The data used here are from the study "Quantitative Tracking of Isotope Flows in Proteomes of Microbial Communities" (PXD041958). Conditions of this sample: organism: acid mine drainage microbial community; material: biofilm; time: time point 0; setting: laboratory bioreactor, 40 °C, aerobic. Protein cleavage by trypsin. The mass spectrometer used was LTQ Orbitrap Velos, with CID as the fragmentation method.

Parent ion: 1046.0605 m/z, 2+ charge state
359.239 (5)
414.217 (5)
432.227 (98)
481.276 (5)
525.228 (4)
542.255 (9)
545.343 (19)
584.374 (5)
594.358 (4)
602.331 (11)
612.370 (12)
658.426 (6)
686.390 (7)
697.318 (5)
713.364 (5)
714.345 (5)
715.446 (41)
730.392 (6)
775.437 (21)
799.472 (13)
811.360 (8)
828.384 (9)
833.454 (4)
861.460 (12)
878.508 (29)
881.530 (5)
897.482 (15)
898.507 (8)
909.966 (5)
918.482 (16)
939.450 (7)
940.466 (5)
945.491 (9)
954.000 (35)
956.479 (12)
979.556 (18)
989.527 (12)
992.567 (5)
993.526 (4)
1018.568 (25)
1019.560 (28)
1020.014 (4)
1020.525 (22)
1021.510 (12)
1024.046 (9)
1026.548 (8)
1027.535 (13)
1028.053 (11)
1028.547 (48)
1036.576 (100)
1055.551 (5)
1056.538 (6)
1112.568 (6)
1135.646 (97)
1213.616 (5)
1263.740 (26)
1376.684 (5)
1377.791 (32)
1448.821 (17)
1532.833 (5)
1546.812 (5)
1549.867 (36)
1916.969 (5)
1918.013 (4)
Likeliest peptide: IAANGDTANKVGTYGLSVLAR - 99%
PTMs: none | Elemental formula: C90H151N27O30 | Theoretical neutral mass: 2090.1120 Da | Precursor error: -2.7 ppm | Matched intensity: 65%
Interpreted peaks:
y3 359.239
b6-NH3 525.228
b6 542.255
y5 545.343
y6 658.426
b8-NH3 697.318
b8 714.345
y7 715.446
y15++ 775.437
b9-NH3 811.360
b9 828.384
y17++ 861.460
y8 878.508
y18-NH3++ 909.966
y18++ 918.482
b10-NH3 939.450
y19-NH3++ 945.491
y19++ 954.000
b10 956.479
y9 979.556
y20++ 989.527
y10-H2O 1018.568
y10-NH3 1019.560
y10 1036.576
b11 1055.551
b12 1112.568
y11 1135.646
b13 1213.616
y12 1263.740
b14 1376.684
y13 1377.791
y14 1448.821
y15-NH3 1532.833
y15 1549.867